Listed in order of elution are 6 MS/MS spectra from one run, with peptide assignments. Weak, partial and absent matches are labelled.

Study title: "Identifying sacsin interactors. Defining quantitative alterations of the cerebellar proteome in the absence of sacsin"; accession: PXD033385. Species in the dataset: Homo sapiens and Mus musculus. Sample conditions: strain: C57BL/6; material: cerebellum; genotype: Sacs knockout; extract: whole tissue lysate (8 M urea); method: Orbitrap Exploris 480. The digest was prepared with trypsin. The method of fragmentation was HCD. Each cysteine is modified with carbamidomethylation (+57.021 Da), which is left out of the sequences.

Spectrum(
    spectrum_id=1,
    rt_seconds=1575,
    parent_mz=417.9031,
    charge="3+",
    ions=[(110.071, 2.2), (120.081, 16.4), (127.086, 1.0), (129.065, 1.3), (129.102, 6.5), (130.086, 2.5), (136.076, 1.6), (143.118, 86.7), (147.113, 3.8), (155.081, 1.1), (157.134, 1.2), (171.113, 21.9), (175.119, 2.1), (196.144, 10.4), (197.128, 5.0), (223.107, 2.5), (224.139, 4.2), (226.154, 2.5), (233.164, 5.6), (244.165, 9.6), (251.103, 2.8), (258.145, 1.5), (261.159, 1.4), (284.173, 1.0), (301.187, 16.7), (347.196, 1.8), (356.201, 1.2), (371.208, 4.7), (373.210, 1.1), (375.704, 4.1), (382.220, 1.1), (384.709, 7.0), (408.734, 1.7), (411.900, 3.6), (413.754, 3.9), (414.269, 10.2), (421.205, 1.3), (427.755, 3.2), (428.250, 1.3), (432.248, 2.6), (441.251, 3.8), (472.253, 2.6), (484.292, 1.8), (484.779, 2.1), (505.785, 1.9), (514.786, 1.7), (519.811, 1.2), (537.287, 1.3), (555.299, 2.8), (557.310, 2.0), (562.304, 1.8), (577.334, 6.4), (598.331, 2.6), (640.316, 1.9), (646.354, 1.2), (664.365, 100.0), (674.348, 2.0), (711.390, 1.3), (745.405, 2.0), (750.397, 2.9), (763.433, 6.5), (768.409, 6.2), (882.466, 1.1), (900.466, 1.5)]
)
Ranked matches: not identified

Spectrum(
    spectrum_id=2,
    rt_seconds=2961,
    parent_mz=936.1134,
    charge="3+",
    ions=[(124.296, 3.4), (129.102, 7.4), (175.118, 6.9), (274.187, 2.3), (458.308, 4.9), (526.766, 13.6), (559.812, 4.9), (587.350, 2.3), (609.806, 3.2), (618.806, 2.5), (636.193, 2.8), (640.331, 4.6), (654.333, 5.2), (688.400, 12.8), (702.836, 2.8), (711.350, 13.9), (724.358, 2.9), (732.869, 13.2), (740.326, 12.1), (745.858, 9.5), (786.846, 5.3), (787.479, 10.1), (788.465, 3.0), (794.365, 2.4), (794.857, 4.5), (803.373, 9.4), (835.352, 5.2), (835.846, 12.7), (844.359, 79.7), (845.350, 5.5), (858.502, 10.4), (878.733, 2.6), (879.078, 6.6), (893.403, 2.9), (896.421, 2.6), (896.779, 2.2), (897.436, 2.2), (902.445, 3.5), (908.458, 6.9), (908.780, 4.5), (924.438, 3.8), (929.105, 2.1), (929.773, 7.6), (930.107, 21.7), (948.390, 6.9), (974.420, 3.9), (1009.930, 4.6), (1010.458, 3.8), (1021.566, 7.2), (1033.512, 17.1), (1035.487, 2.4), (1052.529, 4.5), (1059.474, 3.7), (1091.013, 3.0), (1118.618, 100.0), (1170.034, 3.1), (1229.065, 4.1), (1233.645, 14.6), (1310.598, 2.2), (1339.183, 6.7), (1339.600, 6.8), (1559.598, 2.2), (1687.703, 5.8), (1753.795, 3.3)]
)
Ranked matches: unknown

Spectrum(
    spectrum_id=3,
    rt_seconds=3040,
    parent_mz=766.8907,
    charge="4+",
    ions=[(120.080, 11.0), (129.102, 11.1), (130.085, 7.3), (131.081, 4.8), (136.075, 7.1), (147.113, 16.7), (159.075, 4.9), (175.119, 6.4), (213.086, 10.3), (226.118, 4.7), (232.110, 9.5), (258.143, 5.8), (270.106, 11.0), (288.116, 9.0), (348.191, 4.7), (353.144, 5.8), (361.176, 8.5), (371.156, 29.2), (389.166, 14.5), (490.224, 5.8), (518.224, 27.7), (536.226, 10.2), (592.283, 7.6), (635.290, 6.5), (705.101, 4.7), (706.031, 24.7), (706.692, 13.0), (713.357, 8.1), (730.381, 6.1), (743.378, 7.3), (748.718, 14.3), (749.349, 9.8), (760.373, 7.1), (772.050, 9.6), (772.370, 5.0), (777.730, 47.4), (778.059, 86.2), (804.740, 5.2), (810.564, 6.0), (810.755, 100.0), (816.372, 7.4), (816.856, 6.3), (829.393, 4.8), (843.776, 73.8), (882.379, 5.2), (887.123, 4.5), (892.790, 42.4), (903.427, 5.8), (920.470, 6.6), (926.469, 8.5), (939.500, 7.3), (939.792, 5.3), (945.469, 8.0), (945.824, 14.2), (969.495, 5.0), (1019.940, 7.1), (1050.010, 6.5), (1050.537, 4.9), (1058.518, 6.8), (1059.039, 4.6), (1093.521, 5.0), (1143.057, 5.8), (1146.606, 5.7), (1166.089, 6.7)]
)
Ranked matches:
1) [Acetyl]-STGTFVVSQPLNYRGGARVEPVDASGTEK [40%]
2) other [60%]
Fragment ions:
| m/z | ion |
|---|---|
| 120.080 | imm. F |
| 129.102 | y(1)-H2O |
| 130.085 | y(1)-NH3 |
| 131.081 | int. TG-CO |
| 136.075 | imm. Y |
| 147.113 | y(1) |
| 159.075 | int. TG |
| 213.086 | b(2)-H2O |
| 226.118 | int. QP |
| 258.143 | y(2)-H2O |
| 270.106 | b(3)-H2O |
| 288.116 | b(3) |
| 348.191 | int. TFV |
| 371.156 | b(4)-H2O |
| 389.166 | b(4) |
| 518.224 | b(5)-H2O |
| 536.226 | b(5) |
| 592.283 | y(6) |
| 706.031 | y(20)^3 |
| 748.718 | y(21)^3 |
| 777.730 | y(22)^3 |
| 778.059 | y(22)^3 iso1 |
| 810.755 | y(23)^3 |
| 843.776 | y(24)^3 |
| 892.790 | y(25)^3 |
| 903.427 | y(9) |
| 926.469 | y(26)^3 |
| 945.469 | y(27)^3 |
| 1050.010 | y(20)-NH3^2 |
| 1166.089 | y(22)^2 |

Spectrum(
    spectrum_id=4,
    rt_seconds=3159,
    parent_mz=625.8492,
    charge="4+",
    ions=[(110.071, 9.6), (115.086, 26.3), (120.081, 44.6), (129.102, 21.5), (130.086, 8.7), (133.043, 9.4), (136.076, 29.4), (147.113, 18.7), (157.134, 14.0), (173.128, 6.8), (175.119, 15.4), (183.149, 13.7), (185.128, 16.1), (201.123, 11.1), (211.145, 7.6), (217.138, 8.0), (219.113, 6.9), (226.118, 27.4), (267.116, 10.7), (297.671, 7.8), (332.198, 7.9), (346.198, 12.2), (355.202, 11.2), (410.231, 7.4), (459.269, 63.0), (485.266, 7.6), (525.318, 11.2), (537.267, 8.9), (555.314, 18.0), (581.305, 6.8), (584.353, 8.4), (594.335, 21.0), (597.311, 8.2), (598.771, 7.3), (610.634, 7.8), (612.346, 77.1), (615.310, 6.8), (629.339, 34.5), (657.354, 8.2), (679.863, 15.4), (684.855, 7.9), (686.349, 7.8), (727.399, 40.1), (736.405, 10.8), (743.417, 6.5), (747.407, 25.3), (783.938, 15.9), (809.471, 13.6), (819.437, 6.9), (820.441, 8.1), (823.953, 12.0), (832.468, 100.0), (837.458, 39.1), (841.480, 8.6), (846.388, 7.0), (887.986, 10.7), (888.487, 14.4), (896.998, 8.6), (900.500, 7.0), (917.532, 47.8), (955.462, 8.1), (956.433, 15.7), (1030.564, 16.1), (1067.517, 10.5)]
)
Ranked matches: not identified

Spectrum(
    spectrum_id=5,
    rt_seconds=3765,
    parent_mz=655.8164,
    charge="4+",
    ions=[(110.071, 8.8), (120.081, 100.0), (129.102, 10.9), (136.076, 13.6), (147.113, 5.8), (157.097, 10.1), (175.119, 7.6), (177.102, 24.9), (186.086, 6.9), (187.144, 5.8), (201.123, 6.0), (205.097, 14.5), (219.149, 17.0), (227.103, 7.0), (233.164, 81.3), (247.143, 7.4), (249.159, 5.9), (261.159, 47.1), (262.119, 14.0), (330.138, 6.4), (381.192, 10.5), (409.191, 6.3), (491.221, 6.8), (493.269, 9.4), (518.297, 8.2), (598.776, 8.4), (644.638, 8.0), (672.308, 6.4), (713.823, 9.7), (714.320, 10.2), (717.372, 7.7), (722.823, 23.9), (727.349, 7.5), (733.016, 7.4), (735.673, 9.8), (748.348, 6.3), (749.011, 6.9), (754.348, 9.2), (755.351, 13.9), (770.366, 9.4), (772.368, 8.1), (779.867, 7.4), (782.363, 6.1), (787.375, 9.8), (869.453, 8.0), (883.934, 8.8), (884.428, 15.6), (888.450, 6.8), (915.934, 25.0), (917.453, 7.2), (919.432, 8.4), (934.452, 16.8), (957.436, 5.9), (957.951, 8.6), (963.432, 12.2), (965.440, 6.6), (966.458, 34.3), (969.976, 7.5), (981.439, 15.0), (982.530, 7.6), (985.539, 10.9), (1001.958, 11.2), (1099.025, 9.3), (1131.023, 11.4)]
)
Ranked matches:
1) IFVGSNATGTELRHW[Dioxidation]SDM[Oxidation]LANPR [35%]
2) other [65%]
Fragment ions:
| m/z | ion |
|---|---|
| 110.071 | imm. H |
| 120.081 | imm. F |
| 129.102 | int. VG-CO |
| 157.097 | int. VG |
| 175.119 | y(1) |
| 186.086 | int. NA |
| 219.149 | int. FV-CO |
| 233.164 | a(2) |
| 247.143 | int. FV |
| 261.159 | b(2) |
| 330.138 | int. GSNA |
| 644.638 | y(16)^3 |
| 717.372 | y(6) |
| 754.348 | y(20)^3 |
| 772.368 | y(12)^2 |
| 787.375 | y(21)^3 |
| 883.934 | y(15)-CH4SO^2 |
| 884.428 | y(15)-CH4SO^2 iso1 |
| 915.934 | y(15)^2 |
| 919.432 | y(8) |
| 934.452 | y(16)-CH4SO^2 |
| 957.951 | y(16)-NH3^2 |
| 966.458 | y(16)^2 |
| 1099.025 | y(20)-CH4SO^2 |
| 1131.023 | y(20)^2 |

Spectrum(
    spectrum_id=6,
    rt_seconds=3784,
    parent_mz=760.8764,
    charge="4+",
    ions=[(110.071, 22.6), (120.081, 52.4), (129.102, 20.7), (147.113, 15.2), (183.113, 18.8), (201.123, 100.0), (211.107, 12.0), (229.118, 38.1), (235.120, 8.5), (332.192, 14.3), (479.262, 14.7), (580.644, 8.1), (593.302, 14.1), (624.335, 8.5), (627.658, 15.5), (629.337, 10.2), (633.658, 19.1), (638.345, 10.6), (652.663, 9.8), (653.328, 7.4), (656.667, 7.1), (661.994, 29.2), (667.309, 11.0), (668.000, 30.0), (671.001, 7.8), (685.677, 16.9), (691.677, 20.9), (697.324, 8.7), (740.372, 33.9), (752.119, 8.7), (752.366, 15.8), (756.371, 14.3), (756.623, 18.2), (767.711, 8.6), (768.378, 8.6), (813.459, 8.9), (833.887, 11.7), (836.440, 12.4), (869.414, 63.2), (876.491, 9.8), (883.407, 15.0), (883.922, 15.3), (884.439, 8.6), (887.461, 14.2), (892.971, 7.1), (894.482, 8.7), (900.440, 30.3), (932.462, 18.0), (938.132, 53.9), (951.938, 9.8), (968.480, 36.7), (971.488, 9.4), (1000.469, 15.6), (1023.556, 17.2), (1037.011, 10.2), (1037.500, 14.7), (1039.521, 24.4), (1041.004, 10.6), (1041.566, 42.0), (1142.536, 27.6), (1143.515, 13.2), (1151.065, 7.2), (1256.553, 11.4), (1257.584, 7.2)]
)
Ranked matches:
1) EVLAGRPLFPHVLCHN[Deamidated]CAVEFNFGQK [60%]
2) EVLAGR[Deamidated]PLFPHVLCHNCAVEFNFGQK [15%]
3) other [25%]
Too few site-determining ions to place the modification firmly.
Fragment ions, taking the likeliest candidate:
| m/z | ion |
|---|---|
| 110.071 | imm. H |
| 120.081 | imm. F |
| 129.102 | y(1)-H2O |
| 147.113 | y(1) |
| 201.123 | a(2) |
| 211.107 | b(2)-H2O |
| 229.118 | b(2) |
| 235.120 | int. PH |
| 332.192 | y(3) |
| 479.262 | y(4) |
| 593.302 | y(5) |
| 668.000 | b(17)^3 |
| 691.677 | b(18)^3 |
| 740.372 | y(6) |
| 756.371 | prec-H2O^4 |
| 756.623 | prec-NH3^4 |
| 767.711 | b(20)^3 |
| 869.414 | y(7) |
| 900.440 | y(23)^3 |
| 938.132 | y(24)^3 |
| 968.480 | y(8) |
| 1037.011 | b(18)^2 |
| 1039.521 | y(9) |
| 1151.065 | b(20)^2 |